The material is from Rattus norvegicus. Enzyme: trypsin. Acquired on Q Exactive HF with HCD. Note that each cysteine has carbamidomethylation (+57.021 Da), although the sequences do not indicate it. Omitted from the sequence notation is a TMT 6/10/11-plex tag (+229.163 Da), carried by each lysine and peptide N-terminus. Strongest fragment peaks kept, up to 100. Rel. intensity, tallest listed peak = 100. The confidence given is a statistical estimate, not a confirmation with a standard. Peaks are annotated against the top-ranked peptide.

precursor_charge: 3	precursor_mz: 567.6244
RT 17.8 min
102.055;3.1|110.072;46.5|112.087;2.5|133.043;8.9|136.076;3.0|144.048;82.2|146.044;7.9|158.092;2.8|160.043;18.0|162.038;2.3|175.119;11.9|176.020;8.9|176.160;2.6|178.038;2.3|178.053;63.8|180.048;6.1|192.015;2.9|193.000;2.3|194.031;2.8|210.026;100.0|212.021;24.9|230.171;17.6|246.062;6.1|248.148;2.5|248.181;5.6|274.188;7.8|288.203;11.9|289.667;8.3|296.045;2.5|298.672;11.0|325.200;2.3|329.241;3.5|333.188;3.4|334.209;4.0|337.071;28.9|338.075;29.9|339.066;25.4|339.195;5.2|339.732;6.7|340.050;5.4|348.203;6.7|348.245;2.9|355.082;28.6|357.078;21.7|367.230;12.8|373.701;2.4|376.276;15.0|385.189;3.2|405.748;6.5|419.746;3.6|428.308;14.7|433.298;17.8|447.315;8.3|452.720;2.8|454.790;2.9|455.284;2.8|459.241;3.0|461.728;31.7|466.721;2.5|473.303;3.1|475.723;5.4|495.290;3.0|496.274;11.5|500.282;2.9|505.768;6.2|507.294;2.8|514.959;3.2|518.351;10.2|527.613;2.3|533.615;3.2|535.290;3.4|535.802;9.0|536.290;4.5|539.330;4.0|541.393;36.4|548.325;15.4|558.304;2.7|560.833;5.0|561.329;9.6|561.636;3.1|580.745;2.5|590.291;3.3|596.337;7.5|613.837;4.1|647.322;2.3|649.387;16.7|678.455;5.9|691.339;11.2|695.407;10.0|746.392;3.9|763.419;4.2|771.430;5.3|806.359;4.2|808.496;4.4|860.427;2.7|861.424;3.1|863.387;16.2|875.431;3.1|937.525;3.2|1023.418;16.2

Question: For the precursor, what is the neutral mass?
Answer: The neutral mass is 1699.851 Da, from (m/z − 1.00728) × 3.

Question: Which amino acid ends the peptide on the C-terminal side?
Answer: Residue: arginine (R).

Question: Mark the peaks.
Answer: y1+ +R at 175.119, y3+ +SA at 333.188, y5+ +QE at 590.291, y6+ +T at 691.339, y7+ +D at 806.359, y8+ +G at 863.387, y9+ +C at 1023.418, y10++ +H at 580.745, b1+ +V at 329.241, b2+ +V at 428.308, b3+ +L at 541.393, b4+ +H at 678.455, b4++ at 339.732, b5++ +C at 419.746, b7++ +GD at 505.768, y1-NH3+ at 158.092, imm. E at 102.055, imm. H at 110.072, imm. R-NH3 at 112.087, imm. C(cam) at 133.043, intact tag at 230.171

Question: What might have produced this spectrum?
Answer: VVLHCGDTQESAR (confidence 99%)